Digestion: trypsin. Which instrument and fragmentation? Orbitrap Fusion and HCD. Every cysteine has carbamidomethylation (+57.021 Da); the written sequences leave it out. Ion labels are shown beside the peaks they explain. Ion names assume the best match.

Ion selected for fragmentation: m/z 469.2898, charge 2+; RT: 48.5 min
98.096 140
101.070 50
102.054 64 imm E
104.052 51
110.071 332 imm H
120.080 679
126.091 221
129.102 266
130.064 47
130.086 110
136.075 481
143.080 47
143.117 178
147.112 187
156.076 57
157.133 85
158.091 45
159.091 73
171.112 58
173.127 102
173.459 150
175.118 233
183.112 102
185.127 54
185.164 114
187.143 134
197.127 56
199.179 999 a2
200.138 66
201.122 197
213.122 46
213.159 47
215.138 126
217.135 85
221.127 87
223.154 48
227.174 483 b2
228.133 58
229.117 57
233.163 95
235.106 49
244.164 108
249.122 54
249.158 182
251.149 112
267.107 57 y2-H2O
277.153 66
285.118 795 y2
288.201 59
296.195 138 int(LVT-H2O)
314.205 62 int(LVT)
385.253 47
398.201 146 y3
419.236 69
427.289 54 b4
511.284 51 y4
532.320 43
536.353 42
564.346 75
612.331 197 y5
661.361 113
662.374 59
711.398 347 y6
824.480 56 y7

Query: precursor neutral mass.
Applying (m/z − 1.00728) × 2 yields 936.565 Da.

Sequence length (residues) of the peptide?
Number of residues: 8.

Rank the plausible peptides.
ILVTLLHE - 0.99

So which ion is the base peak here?
The m/z 199.179 peak is a2, meaning the first 2 residues (IL), charge 1+, minus CO.

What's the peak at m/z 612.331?
m/z 612.331 is identified as y5, representing the last 5 residues (TLLHE), charge 1+.

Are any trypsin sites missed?
No, none.

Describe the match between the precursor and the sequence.
The computed m/z is 469.2895; the error is therefore +0.7 ppm.